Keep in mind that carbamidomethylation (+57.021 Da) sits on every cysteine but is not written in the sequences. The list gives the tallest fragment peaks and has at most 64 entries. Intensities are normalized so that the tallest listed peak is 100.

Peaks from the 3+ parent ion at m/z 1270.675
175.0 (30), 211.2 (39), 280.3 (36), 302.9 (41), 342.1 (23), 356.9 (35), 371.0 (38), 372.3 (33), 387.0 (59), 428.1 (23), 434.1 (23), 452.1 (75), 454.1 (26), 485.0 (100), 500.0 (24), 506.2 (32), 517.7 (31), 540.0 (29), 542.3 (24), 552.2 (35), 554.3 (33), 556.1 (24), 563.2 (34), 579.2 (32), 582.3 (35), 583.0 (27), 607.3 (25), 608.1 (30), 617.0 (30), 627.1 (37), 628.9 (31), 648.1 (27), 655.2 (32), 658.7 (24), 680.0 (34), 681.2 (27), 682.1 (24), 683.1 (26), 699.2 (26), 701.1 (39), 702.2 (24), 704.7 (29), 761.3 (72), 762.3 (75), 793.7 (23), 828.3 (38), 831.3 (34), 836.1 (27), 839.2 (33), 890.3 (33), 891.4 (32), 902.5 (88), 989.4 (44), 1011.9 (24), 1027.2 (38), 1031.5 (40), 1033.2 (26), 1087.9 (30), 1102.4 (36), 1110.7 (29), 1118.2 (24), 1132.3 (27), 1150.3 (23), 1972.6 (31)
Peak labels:
387.0,b4
434.1,y4-H2O
452.1,y4
500.0,b5
628.9,b6
761.3,y7
890.3,y8
1118.2,b22++ or y10
First choice: ISEGLEEAVPNLGSIILTGNNLQELSDLEPLVGFTK, 60%

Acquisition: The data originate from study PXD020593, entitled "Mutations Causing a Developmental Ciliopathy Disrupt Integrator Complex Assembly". Species listed for the study: Drosophila melanogaster and Homo sapiens. Sample details: strain: S2. Peptides were produced with trypsin as the protease. Source instrument: Orbitrap Fusion. Expect fragment mass errors of up to 0.5 m/z.